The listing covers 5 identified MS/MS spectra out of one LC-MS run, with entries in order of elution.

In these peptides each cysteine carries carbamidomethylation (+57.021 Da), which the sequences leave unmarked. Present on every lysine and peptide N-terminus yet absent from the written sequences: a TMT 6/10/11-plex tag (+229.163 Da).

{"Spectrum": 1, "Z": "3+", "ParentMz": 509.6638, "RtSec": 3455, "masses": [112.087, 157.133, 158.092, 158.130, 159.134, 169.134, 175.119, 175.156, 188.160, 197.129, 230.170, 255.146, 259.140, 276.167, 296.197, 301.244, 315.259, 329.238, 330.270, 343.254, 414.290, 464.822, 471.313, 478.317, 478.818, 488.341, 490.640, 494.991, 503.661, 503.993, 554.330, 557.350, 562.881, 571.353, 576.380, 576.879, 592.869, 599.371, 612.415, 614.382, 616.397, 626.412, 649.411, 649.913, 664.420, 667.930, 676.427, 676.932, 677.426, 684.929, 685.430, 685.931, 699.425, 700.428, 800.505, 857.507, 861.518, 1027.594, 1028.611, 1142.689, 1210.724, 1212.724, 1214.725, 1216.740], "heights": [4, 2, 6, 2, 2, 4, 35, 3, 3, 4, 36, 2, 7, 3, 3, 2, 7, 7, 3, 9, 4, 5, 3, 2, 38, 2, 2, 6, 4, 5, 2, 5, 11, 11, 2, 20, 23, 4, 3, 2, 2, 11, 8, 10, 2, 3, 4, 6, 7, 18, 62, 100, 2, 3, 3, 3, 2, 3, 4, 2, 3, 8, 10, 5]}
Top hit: IAGQKPVVTR
Estimated confidence: near certain, 99%
Not ruled out: none in contention
Residues whose order the peaks leave open: P6-V7
Assigned peaks:
b5^2	478.818
intact tag	230.170
y1	175.119
y9^2	592.869
b7^2	576.879
b8^2	626.412
y5	571.353
b1	343.254
a1	315.259
y2-NH3	259.140
b9^2 13C	677.426
b9^2	676.932
y1-NH3	158.092
y8^2	557.350
prec-NH3^3	503.993
prec-H2O^3	503.661
b2	414.290
Imm-R-NH3	112.087
b4	599.371
y2	276.167
b3	471.313
int. PVV	296.197
b9-H2O^2	667.930
y5-NH3	554.330
int. AGQK	614.382

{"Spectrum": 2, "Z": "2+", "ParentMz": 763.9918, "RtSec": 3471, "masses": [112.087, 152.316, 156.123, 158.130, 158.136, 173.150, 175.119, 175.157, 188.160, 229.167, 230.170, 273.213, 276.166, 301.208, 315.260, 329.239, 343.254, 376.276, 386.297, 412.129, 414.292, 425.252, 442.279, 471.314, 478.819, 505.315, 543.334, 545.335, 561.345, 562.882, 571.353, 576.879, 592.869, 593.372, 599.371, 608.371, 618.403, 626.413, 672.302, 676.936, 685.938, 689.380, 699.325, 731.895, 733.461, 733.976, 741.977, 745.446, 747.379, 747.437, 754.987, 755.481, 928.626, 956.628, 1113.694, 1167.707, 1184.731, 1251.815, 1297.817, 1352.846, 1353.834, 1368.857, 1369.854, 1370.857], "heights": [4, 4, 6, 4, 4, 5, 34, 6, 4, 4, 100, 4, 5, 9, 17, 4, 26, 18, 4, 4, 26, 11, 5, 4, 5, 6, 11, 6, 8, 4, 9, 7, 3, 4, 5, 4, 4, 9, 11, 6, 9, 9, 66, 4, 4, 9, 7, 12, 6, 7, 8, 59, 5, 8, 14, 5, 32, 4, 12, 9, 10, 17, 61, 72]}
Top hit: IAGQKPVVTR
Estimated confidence: near certain, 99%
Not ruled out: none in contention
Residues whose order the peaks leave open: P6-V7
Assigned peaks:
intact tag	230.170
prec-NH3^2	755.481
y1	175.119
y9	1184.731
b1	343.254
b2	414.292
a1	315.260
y8	1113.694
b8^2	626.413
y5	571.353
prec-H2O^2	754.987
b5	956.628
b7^2	576.879
b9^2	676.936
y2	276.166
y9-NH3	1167.707
a5	928.626
b4	599.371
b5^2	478.819
a2	386.297
Imm-R-NH3	112.087
y9^2 13C	593.372
b3	471.314
b8	1251.815
y9^2	592.869

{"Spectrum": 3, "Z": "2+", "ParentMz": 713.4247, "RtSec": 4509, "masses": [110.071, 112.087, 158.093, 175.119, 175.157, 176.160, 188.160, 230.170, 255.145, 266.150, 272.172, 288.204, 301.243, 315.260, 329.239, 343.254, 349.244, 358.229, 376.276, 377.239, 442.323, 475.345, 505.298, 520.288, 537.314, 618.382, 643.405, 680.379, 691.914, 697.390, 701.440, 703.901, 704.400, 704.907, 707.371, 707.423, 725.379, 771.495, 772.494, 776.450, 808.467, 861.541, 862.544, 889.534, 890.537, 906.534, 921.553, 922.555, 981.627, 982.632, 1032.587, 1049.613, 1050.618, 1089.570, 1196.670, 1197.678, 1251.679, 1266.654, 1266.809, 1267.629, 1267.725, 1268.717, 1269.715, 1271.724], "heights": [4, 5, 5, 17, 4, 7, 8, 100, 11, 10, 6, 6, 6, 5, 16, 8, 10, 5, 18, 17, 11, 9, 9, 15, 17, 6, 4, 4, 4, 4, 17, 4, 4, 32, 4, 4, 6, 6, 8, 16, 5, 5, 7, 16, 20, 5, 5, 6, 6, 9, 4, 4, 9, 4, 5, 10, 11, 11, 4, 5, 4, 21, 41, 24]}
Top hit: FQLTGIPPAPR
Estimated confidence: near certain, 99%
Not ruled out: none in contention
Residues whose order the peaks leave open: P7-A9
Assigned peaks:
intact tag	230.170
prec-NH3^2	704.907
y5	537.314
b1	377.239
y1	175.119
b5	776.450
b6	889.534
y5-NH3	520.288
y2-NH3	255.145
a1	349.244
int. PPA	266.150
b2	505.298
b3	618.382
y9 13C	922.555
y2	272.172
y8	808.467
a6	861.541
y9	921.553
Imm-R-NH3	112.087
y1-NH3	158.093
y7	707.423
y10	1049.613
y10-NH3	1032.587

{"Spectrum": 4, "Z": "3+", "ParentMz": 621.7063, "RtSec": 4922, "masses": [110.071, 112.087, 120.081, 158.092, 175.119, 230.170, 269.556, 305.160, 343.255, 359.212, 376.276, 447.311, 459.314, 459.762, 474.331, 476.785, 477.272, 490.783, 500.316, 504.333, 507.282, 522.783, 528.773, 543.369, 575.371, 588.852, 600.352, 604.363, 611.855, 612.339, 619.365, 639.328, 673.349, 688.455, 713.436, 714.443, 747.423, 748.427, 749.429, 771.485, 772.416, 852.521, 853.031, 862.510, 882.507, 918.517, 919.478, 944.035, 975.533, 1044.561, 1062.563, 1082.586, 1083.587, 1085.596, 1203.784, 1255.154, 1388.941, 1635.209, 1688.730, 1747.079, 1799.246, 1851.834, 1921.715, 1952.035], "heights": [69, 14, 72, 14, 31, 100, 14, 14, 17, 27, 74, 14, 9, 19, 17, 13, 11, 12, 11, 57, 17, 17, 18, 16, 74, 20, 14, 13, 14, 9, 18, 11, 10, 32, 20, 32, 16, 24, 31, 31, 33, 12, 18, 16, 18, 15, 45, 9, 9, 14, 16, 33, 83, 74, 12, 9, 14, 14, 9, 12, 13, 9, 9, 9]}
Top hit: LISLDM(+15.99)GSLIAGAK
Estimated confidence: near certain, 99%
Not ruled out: none in contention
Residues whose order the peaks leave open: I2-S3, L4-D5
Assigned peaks:
intact tag	230.170
y4	575.371
y1	376.276
y3	504.333
y5	688.455
b5	771.485
b1	343.255
b3	543.369
b8	1062.563
b6	918.517
y2	447.311
b8-H2O	1044.561
b7	975.533

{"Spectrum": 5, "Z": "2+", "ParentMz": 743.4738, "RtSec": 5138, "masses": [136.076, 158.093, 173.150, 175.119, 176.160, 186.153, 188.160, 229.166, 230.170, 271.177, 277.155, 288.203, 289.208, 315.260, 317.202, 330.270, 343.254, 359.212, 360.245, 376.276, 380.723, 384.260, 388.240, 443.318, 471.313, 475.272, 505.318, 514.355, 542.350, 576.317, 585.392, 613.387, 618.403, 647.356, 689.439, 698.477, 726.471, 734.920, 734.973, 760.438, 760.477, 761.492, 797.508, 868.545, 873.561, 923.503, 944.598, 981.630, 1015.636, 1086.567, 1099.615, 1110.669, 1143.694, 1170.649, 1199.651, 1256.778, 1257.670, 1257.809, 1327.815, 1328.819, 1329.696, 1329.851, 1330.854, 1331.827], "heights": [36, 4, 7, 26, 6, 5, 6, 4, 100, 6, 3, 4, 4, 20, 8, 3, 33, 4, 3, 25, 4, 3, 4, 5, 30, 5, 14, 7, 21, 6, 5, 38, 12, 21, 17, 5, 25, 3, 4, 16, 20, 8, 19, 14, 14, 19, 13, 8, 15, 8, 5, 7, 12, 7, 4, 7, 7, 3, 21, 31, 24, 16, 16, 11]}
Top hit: LQAAIAALEK
Estimated confidence: near certain, 99%
Not ruled out: none in contention
Residues whose order the peaks leave open: none
Assigned peaks:
intact tag	230.170
b4	613.387
b1	343.254
b2	471.313
b5	726.471
y1	376.276
b3	542.350
a1	315.260
y5	760.477
b6	797.508
y4	689.439
y8	1015.636
b7	868.545
y2	505.318
y6	873.561
y7	944.598
y9	1143.694
y3	618.403
b8	981.630
y5 13C	761.492
b9	1110.669
a3	514.355
a4	585.392
a5	698.477
a2	443.318

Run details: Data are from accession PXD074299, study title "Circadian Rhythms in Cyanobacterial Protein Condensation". The sample under study is from Synechococcus elongatus PCC 7942 = FACHB-805. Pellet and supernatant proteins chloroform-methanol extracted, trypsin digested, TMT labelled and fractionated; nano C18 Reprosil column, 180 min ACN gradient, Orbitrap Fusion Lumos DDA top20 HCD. Sample conditions: strain: PCC 7942; time: dusk; extract: insoluble pellet fraction. For digestion, trypsin was used. For these measurements the instrument was Orbitrap Fusion Lumos and fragmentation was done by HCD.